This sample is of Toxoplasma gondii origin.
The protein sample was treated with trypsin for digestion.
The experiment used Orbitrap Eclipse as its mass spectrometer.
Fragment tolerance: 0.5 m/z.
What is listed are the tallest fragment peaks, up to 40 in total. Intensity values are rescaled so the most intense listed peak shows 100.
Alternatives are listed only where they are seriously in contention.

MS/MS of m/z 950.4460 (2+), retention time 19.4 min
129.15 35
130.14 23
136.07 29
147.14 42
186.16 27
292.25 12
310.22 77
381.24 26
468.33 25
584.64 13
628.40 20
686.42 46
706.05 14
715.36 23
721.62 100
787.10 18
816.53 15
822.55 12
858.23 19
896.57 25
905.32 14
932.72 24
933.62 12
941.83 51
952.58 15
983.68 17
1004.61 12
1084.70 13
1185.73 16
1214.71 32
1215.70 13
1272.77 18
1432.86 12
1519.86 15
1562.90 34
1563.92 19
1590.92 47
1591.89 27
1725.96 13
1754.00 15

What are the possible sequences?
1. GQASDARPLSTTSC(+57.02)SAYK, 99%

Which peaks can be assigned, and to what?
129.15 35 y_1-H2O
130.14 23 ?
136.07 29 immonium Y
147.14 42 y_1
186.16 27 b_2
292.25 12 y_2-H2O
310.22 77 y_2
381.24 26 y_3
468.33 25 y_4
584.64 13 ?
628.40 20 y_5
686.42 46 b_7
706.05 14 ?
715.36 23 y_6
721.62 100 y_13^2
787.10 18 b_16-H2O^2
816.53 15 y_7
822.55 12 y_15^2
858.23 19 y_16^2
896.57 25 b_9
905.32 14 ?
932.72 24 ?
933.62 12 ?
941.83 51 parent-H2O^2
952.58 15 ?
983.68 17 b_10
1004.61 12 y_9
1084.70 13 b_11
1185.73 16 b_12
1214.71 32 y_11
1215.70 13 y_11 isotope
1272.77 18 b_13
1432.86 12 b_14
1519.86 15 b_15
1562.90 34 ?
1563.92 19 ?
1590.92 47 b_16
1591.89 27 b_16 isotope
1725.96 13 ?
1754.00 15 b_17